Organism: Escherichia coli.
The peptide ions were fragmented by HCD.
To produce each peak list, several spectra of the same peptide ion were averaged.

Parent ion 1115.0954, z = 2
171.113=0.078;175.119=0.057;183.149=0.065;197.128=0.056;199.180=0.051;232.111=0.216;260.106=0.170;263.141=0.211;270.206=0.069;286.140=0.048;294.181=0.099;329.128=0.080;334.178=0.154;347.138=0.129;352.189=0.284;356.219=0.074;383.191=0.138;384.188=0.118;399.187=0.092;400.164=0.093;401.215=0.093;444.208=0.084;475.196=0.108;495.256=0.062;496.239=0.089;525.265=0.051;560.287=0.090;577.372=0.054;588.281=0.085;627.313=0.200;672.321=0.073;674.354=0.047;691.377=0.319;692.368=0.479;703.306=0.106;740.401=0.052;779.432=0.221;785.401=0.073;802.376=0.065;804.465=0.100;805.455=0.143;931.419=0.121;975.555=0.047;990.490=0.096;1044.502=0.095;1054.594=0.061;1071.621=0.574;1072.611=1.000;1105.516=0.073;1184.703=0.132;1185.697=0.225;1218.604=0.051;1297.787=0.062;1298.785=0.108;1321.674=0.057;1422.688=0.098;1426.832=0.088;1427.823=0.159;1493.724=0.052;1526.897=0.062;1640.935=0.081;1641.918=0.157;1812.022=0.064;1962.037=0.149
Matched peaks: 1072.611: y10, 692.368: y6, 1185.697: y11, 232.111: a2, 260.106: b2, 1427.823: y13, 1641.918: y15, 805.455: y7, 347.138: b3, 931.419: b9, 475.196: b5, 1298.785: y12, 703.306: b7, 294.181: y2, 1044.502: b10, 400.164: b4-18, 399.187: internal PVSN[+0.9840], 560.287: a6, 496.239: y4, 588.281: b6, 329.128: b3-18, 171.113: internal GI, 356.219: internal EII, 802.376: b8, 1812.022: y17, 1526.897: y14, 1054.594: y10-18, 197.128: internal PV, 577.372: internal PGILPV, 286.140: internal GID, 975.555: y9, 674.354: y6-18
What it could be:
* C[+57.0215]VSAGIDVEIIPGILPVSN[+0.9840]FK - 0.99
Elemental formula: C101H165N23O31S
Intensity explained: 53%
Bonds covered: 15 of 20
Protein: 5,10-methylenetetrahydrofolate reductase (metF, P0AEZ1)
Protein positions: 198-218
Species: Escherichia coli
Order taken from the database: C1-V2, G13-I14, P16-V17, S18-N19, F20-K21